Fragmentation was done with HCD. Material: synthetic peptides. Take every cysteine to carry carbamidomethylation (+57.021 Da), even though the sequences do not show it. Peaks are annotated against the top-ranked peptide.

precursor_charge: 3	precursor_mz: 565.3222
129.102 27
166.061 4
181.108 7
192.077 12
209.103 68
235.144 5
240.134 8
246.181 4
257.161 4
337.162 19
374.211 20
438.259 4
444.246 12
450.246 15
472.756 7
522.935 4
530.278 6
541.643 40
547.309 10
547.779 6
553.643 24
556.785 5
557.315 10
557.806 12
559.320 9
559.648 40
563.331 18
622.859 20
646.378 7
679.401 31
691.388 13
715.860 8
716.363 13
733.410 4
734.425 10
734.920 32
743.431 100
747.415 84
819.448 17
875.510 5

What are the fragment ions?
y6: 747.415
y6++: 374.211
y7: 875.510
y7++: 438.259
y10++: 622.859
y11++: 679.401
y12++: 743.431
y13+++: 541.643
b2: 209.103
b3: 337.162
b4: 450.246
b5: 563.331
b6: 691.388
b7: 819.448
y9-NH3++: 557.806
y12-NH3++: 734.920
a2: 181.108
parent-H2O+++: 559.320
parent-NH3+++: 559.648
int. QK: 257.161

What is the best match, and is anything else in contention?
1. AHQILQQKPAQYLR, probability 99%